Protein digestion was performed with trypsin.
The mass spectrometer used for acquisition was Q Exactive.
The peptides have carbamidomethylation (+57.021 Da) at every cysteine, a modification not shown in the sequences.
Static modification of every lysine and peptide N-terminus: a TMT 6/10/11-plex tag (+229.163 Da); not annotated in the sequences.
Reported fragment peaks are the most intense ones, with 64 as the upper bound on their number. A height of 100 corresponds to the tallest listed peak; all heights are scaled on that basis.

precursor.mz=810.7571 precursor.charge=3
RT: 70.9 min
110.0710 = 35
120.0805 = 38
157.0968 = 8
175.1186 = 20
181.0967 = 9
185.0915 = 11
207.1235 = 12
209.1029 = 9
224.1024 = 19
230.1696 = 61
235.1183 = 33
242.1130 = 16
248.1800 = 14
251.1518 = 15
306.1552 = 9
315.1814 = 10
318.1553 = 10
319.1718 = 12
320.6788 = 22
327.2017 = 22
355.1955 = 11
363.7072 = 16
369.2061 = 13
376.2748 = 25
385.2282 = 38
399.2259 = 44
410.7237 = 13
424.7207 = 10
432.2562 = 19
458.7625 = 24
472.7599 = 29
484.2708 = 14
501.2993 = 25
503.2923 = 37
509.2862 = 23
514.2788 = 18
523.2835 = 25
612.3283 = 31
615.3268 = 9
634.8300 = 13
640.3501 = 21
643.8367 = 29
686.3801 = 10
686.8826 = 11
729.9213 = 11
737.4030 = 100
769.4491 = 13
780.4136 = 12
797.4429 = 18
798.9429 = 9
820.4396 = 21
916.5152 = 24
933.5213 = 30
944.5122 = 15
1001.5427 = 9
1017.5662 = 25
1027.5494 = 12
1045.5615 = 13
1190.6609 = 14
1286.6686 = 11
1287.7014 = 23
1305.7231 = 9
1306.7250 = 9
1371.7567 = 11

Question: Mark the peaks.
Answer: 737.4030 is y7+ | 230.1696 is cleaved tag | 399.2259 is b5++ | 120.0805 is imm(F) | 503.2923 is y5+ | 110.0710 is imm(H) | 235.1183 is internal PH | 612.3283 is b3-NH3+ | 933.5213 is y9-H3PO4+ | 472.7599 is b6++ | 643.8367 is b10++ | 501.2993 is b2+ | 1017.5662 is a7+ | 523.2835 is b7++ | 916.5152 is a6+ | 320.6788 is y6++ | 820.4396 is y8-H3PO4+ | 640.3501 is y6+ | 175.1186 is y1+ | 224.1024 is internal PSG-H2O | 432.2562 is y4+ | 797.4429 is b5+ | 514.2788 is b7-H2O++ | 242.1130 is internal PSG | 363.7072 is b4++ | 251.1518 is b2++ | 944.5122 is b6+ | 484.2708 is b2-NH3+ | 1190.6609 is y12-H3PO4+ | 369.2061 is y7++ | 410.7237 is y8-H3PO4++ | 634.8300 is b10-H2O++ | 1045.5615 is b7+ | 769.4491 is a5+ | 207.1235 is internal PH-CO | 1027.5494 is b7-H2O+ | 780.4136 is b5-NH3+ | 319.1718 is y3+ | 1286.6686 is b10+ | 185.0915 is internal PS | 355.1955 is b4-NH3++ | 315.1814 is b3++ | 209.1029 is internal HA | 306.1552 is internal PHA | 615.3268 is b9++ | 157.0968 is internal PS-CO

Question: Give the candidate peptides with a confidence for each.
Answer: RDQPAFTPSGILT(+79.97)PHALGSR
Match confidence: confident
Alternative assignments: nothing close